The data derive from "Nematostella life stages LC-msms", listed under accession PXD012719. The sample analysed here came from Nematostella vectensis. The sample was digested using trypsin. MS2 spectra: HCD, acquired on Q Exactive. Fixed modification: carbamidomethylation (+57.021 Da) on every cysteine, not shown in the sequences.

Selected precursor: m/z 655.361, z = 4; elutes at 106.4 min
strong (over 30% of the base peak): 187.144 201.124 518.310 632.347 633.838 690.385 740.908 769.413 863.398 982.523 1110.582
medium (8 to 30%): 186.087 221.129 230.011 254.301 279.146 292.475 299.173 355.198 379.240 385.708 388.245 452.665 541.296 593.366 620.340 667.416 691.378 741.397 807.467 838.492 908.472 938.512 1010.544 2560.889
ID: [Formyl]-LHVKPSISTFTLGQVNVHNPFVR
Probability correct: 75%
Not ruled out: LHVKPSIS[Formyl]TFTLGQVNVHNPFVR (5%)
The site of the modification is ambiguous.
Assignments (top candidate): {"518.31": "y4", "632.35": "y5", "769.41": "y6", "982.52": "y8", "541.30": "y9++", "633.84": "y11++", "740.91": "y13++", "908.47": "y16++", "279.15": "b2", "690.39": "b6", "620.34": "b11++", "186.09": "internal GQ", "201.12": "internal SI", "299.17": "internal LGQ"}